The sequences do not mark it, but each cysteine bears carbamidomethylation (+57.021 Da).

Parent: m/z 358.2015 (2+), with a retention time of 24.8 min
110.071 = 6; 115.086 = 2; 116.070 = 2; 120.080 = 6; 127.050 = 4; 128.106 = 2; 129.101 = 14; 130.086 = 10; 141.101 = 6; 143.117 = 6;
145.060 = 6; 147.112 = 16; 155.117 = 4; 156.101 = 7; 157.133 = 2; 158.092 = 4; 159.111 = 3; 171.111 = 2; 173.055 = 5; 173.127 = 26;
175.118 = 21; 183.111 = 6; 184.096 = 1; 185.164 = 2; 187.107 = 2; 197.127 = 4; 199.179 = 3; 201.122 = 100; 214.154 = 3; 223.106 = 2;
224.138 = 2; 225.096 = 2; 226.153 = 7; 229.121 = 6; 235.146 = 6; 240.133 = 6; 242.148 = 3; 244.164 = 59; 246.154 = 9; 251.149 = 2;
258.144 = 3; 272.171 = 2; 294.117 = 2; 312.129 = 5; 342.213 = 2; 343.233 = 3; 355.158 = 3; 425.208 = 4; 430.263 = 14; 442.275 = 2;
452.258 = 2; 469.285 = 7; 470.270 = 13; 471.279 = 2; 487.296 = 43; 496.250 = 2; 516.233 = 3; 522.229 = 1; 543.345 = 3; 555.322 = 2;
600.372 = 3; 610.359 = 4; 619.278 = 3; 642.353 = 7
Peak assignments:
y1 +K: 147.112
y2 +P: 244.164
y3 +V: 343.233
y4 +S: 430.263
y5 +L: 543.345
y6 +G: 600.372
b2 +DG: 173.055
y1-H2O: 129.101
y1-NH3: 130.086
y2-H2O: 226.153
b4-H2O: 355.158
a2: 145.060
a3: 258.144
Best candidate: DGLSVPK (99%)
Chemical formula: C31H54N8O11 | Explained intensity: 29% | Cleavages seen: 6 of 6 | Protein match: UPF0688 protein C1orf174 (C1orf174, Q8IYL3) | Taxon: Homo sapiens

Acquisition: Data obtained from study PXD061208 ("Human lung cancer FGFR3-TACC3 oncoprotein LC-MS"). Organism(s): Homo sapiens. Sample details: strain: A549; material: cell lysate immunoprecipitate; extract: anti-FLAG immunoprecipitation. The peptides come from proteins digested with trypsin. Fragmentation was carried out by HCD, with Orbitrap Exploris 480 as the instrument.